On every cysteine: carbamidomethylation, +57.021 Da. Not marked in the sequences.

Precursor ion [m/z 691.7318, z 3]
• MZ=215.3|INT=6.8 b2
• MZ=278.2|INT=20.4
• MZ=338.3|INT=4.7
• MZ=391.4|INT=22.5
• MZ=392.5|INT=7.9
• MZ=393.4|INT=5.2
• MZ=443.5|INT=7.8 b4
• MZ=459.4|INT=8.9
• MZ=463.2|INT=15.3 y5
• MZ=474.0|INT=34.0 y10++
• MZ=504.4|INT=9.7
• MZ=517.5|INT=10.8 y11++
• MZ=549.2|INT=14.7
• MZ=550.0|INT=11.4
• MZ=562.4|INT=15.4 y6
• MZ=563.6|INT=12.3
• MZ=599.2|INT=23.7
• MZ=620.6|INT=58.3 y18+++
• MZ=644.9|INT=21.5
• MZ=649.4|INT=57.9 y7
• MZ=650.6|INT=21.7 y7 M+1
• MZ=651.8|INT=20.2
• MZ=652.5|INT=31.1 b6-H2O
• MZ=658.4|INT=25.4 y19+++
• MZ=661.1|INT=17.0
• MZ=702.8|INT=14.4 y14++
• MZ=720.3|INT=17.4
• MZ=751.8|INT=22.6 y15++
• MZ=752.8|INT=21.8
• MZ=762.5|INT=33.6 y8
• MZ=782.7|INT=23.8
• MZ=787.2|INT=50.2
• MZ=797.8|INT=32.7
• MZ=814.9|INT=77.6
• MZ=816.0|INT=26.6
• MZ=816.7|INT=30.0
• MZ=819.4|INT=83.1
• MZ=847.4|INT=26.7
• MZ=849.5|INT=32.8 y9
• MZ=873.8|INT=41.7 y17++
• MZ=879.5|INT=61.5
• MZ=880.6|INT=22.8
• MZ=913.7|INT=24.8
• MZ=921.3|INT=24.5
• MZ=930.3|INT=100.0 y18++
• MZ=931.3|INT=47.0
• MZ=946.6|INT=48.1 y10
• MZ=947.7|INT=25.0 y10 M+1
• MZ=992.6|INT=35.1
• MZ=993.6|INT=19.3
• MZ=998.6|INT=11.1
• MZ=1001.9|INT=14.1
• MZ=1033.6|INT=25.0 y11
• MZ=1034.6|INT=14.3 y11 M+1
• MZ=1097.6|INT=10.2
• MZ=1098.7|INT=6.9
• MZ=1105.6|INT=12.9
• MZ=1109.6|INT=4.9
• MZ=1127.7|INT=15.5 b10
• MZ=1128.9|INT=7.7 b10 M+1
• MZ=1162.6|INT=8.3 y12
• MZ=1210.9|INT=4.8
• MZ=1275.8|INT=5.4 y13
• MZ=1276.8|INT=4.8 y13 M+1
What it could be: {"TLLDKVKLESPSLSVASASK": "near certain"}
PTMs: none; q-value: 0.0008; Neutral mass: 2072.174 Da; Order not fixed by the main ion series: A16-K20

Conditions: Origin (species): Gallus gallus. The proteins were cleaved with trypsin. Tandem mass spectra were obtained on LTQ Orbitrap Velos. Low-resolution MS/MS; allow 0.5 m/z on fragment masses.